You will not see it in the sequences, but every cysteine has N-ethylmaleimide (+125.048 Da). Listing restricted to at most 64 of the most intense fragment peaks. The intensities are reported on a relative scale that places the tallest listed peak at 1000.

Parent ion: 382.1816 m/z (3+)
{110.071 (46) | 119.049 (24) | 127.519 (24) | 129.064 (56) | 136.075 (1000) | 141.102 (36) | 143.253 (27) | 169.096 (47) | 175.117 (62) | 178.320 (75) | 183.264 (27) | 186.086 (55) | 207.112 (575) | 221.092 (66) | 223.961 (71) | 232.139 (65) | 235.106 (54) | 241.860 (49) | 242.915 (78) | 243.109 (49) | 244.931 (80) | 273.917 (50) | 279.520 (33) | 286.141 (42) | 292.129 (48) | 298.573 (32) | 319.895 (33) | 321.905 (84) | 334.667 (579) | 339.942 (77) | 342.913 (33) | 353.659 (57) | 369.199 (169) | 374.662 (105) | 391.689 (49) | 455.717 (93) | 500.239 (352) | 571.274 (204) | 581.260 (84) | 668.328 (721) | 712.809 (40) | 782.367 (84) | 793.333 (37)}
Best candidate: AYGANPAMHGR (0.99)
Calculated monoisotopic mass: 1143.5244 Da
Error: -1.2 ppm
Backbone bonds with an ion: 9 of 10
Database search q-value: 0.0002
Observed mass: 1143.523 Da
Termini: one end was not made by the enzyme
Fragment matches:
ion	m/z
y1 +R	175.117
y2 +G	232.139
y3 +H	369.199
y4 +M	500.239
y5 +A	571.274
y5++	286.141
y6 +P	668.328
y6++	334.667
y7 +N	782.367
y7++	391.689
y9++ +GA	455.717
b2 +AY	235.106
b3 +G	292.129
a2	207.112
int(GA)	129.064
int(PA-CO)	141.102
int(PA)	169.096
int(AN)	186.086
int(YG)	221.092
int(GAN)	243.109
immonium H	110.071
immonium Y	136.075

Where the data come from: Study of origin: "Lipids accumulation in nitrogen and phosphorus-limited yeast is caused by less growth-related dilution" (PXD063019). Species in the dataset: Yarrowia lipolytica and Rhodotorula toruloides. Recorded for this sample: strain: IFO0880; material: cells; method: label-free data-dependent acquisition, Orbitrap Fusion Lumos. Protein digestion was performed with trypsin. Dissociation method: HCD.